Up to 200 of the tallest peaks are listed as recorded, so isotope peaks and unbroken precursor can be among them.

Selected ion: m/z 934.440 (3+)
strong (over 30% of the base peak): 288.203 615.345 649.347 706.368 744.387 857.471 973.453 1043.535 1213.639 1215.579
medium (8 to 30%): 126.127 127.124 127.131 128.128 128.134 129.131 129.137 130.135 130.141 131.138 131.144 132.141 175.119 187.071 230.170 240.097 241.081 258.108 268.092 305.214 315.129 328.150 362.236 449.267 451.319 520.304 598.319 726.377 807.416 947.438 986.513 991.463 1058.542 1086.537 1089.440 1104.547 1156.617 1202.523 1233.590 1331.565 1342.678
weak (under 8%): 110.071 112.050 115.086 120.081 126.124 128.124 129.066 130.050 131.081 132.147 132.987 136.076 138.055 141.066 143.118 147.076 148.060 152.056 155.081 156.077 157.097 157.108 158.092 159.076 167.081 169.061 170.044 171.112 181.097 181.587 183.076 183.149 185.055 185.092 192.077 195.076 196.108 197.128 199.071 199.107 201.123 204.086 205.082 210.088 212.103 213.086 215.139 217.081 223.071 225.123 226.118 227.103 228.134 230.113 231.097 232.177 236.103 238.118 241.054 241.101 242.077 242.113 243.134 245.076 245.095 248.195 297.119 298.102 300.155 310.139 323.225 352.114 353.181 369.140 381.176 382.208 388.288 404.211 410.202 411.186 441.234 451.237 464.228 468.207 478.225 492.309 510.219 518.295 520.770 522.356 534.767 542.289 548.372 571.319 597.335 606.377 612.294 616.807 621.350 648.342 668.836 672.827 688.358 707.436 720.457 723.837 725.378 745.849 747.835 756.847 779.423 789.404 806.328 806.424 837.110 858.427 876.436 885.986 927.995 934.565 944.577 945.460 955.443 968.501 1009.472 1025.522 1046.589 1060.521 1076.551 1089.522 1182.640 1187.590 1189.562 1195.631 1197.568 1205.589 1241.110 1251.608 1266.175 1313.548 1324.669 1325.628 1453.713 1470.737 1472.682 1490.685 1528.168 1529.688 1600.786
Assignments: 126.124 (reporter), 126.127 (reporter), 127.124 (reporter), 127.131 (reporter), 128.124 (reporter), 128.128 (reporter), 128.134 (reporter), 129.131 (reporter), 129.137 (reporter), 130.135 (reporter), 130.141 (reporter), 131.081 (internal SA-CO), 131.138 (reporter), 131.144 (reporter), 132.141 (reporter), 132.147 (reporter), 141.066 (internal SA-H2O), 143.118 (internal GL-CO), 157.108 (y1-H2O), 158.092 (y1-NH3), 159.076 (internal SA), 169.061 (internal EG-H2O), 171.112 (internal GL), 175.119 (y1), 181.097 (internal PT-H2O), 187.071 (internal EG), 199.107 (internal PT), 213.086 (internal TE-H2O), 215.139 (internal LE-CO), 225.123 (internal LE-H2O), 227.103 (internal EP), 228.134 (internal GLG), 230.113 (internal EQ-CO), 231.097 (internal TE), 240.097 (internal EQ-H2O), 241.101 (internal EQ-H2O+i), 243.134 (internal LE), 258.108 (internal EQ), 288.203 (y2), 297.119 (internal QEG-H2O), 300.155 (internal EGL), 305.214 (cleaved tag), 310.139 (internal EPT-H2O), 315.129 (internal QEG), 328.150 (internal EPT), 362.236 (b1), 441.234 (internal IEPT), 449.267 (b2), 492.309 (a3), 518.295 (y4), 520.304 (b3), 597.335 (y5-H2O), 598.319 (y5-NH3), 615.345 (y5), 621.350 (a4), 649.347 (b4), 688.358 (b5-H2O), 706.368 (b5), 726.377 (y6-H2O), 744.387 (y6), 779.423 (a6), 789.404 (b6-H2O), 807.416 (b6), 857.471 (y7), 876.436 (b7-H3PO4), 968.501 (y8-H2O), 986.513 (y8), 991.463 (b8-H3PO4), 1025.522 (y9-H2O), 1043.535 (y9), 1089.440 (b8), 1104.547 (b9-H3PO4), 1156.617 (y10), 1195.631 (y11-H2O), 1202.523 (b9), 1213.639 (y11), 1233.590 (b10-H3PO4), 1313.548 (b10-H2O), 1324.669 (y12-H2O), 1331.565 (b10), 1342.678 (y12), 1453.713 (y13-NH3), 1470.737 (y13), 1490.685 (b12-H3PO4)
Leading candidate: [TMTpro]-GSAEGTS[Phospho]DLEQEGLGEIEPTEIR
P(correct): 99%
Theoretical neutral mass: 2800.2976 Da
Cleavages seen: 20 of 22
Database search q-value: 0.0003
Species: Mus musculus
Measured neutral mass: 2800.298 Da
Residues whose order the peaks leave open: S7-D8, T20-E21

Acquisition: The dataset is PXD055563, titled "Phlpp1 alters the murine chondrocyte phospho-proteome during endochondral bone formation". The biological source of the sample is Mus musculus. The peptides result from digestion with trypsin. Instrument | Orbitrap Fusion Lumos.